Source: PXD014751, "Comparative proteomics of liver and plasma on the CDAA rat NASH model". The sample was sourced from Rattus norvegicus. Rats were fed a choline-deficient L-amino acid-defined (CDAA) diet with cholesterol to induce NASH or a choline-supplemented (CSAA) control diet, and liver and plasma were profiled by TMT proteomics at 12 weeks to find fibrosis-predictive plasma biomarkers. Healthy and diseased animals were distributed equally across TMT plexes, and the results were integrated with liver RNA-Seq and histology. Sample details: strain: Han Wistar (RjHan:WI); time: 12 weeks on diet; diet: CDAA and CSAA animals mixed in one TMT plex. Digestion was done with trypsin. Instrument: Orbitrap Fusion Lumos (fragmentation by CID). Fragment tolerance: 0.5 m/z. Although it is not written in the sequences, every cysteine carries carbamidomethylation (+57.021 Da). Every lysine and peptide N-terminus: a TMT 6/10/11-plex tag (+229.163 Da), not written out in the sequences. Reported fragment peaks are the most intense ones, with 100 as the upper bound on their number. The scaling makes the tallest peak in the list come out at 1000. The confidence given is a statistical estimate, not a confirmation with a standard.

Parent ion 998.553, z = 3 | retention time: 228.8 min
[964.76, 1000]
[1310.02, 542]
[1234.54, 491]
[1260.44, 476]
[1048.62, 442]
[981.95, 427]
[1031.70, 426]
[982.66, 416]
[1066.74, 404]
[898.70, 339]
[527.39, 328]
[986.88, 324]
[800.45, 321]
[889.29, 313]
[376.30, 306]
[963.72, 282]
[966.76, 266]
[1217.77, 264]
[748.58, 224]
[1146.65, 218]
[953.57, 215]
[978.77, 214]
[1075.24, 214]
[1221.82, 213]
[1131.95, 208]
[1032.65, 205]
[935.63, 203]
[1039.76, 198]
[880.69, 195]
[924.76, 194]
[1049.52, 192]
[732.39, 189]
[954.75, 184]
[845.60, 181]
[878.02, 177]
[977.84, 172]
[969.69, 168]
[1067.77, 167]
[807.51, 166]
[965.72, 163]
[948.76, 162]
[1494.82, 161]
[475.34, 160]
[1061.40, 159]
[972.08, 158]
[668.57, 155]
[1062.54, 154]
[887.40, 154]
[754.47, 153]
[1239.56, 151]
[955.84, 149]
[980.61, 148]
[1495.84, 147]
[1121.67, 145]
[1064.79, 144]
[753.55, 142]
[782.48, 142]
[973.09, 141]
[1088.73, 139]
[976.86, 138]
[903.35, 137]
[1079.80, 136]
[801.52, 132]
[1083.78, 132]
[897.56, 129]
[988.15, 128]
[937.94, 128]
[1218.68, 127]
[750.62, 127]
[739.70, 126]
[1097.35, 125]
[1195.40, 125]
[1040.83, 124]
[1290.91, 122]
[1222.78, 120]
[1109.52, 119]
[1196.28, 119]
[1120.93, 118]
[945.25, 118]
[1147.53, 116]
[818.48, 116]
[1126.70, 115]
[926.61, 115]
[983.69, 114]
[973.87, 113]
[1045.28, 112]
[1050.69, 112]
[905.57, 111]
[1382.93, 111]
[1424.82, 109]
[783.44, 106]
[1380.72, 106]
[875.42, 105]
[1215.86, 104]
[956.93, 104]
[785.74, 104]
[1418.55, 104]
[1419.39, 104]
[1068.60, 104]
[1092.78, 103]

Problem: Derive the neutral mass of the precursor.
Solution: Applying (m/z − 1.00728) × 3 yields 2992.637 Da.

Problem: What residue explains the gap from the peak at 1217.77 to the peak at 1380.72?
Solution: The match is tyrosine (Y): gap 162.95, residue mass 163.06.

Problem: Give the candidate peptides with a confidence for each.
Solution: {"ALLPELSIPAHQNYADWLQEVK": "very high"}

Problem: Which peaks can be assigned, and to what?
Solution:
  376.30 y1
  475.34 y2
  527.39 b3
  732.39 y4
  750.62 b12 2+
  753.55 b5
  807.51 b13 2+
  845.60 y5
  889.29 b14 2+
  898.70 y21 3+
  924.76 b15 2+
  935.63 b7-H2O
  953.57 b7
  964.76 y14 2+
  981.95 b16 2+
  1031.70 y6
  1032.65 y6 13C
  1048.62 b8-H2O
  1049.52 b8-H2O 13C
  1064.79 y16 2+
  1066.74 b8
  1067.77 b8 13C
  1075.24 b17 2+
  1146.65 y7
  1147.53 y7 13C
  1217.77 y8
  1218.68 y8 13C
  1234.54 y19 2+
  1260.44 b20 2+
  1290.91 y20 2+
  1310.02 b21 2+
  1380.72 y9
  1494.82 y10
  1495.84 y10 13C

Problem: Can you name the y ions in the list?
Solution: y1, y2, y4, y5, y6, y7, y8, y9, y10, y14, y16, y19, y20 and y21.

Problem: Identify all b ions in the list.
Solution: b3, b5, b7, b8, b12, b13, b14, b15, b16, b17, b20 and b21.

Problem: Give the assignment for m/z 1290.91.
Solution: Identity of m/z 1290.91: y20 2+ - the last 20 residues (LPELSIPAHQNYADWLQEVK), charge 2+.